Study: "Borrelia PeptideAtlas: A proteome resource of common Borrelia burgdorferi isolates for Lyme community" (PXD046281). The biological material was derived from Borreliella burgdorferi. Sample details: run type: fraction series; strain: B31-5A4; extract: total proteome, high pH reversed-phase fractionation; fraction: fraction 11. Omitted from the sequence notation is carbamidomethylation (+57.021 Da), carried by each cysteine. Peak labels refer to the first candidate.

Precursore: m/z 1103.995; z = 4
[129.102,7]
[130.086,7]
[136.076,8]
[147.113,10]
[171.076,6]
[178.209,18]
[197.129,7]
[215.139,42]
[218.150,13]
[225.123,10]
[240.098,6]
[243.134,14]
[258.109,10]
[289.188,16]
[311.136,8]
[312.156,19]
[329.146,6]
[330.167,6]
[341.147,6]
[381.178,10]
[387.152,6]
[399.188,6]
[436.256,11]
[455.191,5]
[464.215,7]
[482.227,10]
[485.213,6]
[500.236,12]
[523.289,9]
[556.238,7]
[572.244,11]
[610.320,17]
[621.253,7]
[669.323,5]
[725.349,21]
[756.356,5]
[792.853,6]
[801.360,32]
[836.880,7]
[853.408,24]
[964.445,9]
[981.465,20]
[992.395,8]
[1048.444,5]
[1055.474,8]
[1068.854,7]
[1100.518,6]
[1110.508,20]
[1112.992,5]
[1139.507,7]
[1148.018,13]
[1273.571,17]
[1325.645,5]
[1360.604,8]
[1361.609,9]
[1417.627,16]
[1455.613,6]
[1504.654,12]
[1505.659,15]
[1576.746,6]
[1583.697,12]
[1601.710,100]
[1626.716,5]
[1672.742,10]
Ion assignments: -
Peptide matches: no confident match